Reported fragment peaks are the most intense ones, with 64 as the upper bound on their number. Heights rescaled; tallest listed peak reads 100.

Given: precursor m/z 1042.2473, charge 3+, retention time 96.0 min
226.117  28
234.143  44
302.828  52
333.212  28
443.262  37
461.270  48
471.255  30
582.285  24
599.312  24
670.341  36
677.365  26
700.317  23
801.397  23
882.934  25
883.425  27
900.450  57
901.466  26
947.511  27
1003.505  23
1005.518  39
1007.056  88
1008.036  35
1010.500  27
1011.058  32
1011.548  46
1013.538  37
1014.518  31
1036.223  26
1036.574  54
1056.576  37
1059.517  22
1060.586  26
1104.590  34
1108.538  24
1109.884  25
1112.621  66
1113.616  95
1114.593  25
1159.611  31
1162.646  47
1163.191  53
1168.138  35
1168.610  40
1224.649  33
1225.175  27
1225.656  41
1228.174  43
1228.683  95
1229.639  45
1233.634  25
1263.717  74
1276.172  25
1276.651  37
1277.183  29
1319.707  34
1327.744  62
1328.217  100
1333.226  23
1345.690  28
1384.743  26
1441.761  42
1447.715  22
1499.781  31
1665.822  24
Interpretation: KDNIQAMVIVPTRELALQVSQICIQVSK (99%)
Molecular formula: C136H238N38O41S2
Calculated mass: 3123.7148 Da
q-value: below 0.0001
Source protein: Probable ATP-dependent RNA helicase DDX6 (Ddx6, P54823)
Location: 162-189
Precursor neutral mass: 3123.720 Da
Order not fixed by the main ion series: K1-I4, P11-Q18, S20-Q21, S27-K28
Interpreted peaks:
| m/z | ion |
|---|---|
| 226.117 | b2-H2O |
| 234.143 | y2 |
| 333.212 | y3 |
| 443.262 | y4-H2O |
| 461.270 | y4 |
| 471.255 | b4 |
| 582.285 | b5-NH3 |
| 599.312 | b5 |
| 670.341 | b6 |
| 677.365 | y6 |
| 801.397 | b7 |
| 883.425 | b8-NH3 |
| 900.450 | b8 |
| 901.466 | y8-NH3 |
| 1005.518 | y9 |
| 1007.056 | y18++ |
| 1011.058 | b18++ |
| 1013.538 | b9 |
| 1036.223 | precursor-H2O+++ |
| 1036.574 | precursor-NH3+++ |
| 1056.576 | y19++ |
| 1060.586 | b19++ |
| 1104.590 | y10 |
| 1112.621 | b10 |
| 1159.611 | b21-NH3++ |
| 1162.646 | y21++ |
| 1168.138 | b21++ |
| 1228.174 | y22++ |
| 1228.683 | y22++ isotope |
| 1263.717 | y23++ |
| 1276.172 | b23++ |
| 1327.744 | y24++ |

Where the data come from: The biological material was derived from Mus musculus. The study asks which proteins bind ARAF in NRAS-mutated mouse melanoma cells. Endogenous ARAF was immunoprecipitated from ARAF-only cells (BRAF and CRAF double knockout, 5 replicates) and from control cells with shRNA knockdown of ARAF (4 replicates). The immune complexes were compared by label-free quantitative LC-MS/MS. Sample details: strain: NRAS-mutated mouse melanoma cells; material: cultured melanoma cells; medium: HAM F-12 with 10% fetal bovine serum; extract: anti-ARAF immunoprecipitation, on-bead tryptic digest. Proteolysis was carried out with trypsin. Fragmentation: HCD; instrument: Q Exactive HF-X.